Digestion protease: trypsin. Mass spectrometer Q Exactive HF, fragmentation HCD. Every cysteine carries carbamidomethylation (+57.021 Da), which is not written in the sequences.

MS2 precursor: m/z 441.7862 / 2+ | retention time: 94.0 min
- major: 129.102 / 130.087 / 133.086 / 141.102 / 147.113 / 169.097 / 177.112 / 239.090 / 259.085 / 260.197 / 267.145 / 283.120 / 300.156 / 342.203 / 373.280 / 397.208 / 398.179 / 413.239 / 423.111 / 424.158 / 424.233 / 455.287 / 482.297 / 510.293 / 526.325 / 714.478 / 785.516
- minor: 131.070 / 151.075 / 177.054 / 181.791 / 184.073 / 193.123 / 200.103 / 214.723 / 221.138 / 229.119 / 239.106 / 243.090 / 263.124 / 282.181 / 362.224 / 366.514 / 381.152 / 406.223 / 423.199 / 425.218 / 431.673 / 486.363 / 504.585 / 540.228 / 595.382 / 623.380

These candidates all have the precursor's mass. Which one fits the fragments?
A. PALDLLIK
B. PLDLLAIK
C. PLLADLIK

PALDLLIK, choice A. Compare the matched b and y ions: 11 for A, 4 for B and 6 for C.

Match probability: 0.99
What each peak is: 147.113 (y1); 260.197 (y2); 373.280 (y3); 486.363 (y4); 714.478 (y6); 785.516 (y7); 169.097 (b2); 282.181 (b3); 397.208 (b4); 510.293 (b5); 623.380 (b6); 129.102 (y1-H2O); 130.087 (y1-NH3); 141.102 (a2); 482.297 (a5); 595.382 (a6); 300.156 (internal-ALD); 342.203 (internal-LDL); 413.239 (internal-ALDL); 455.287 (internal-LDLL)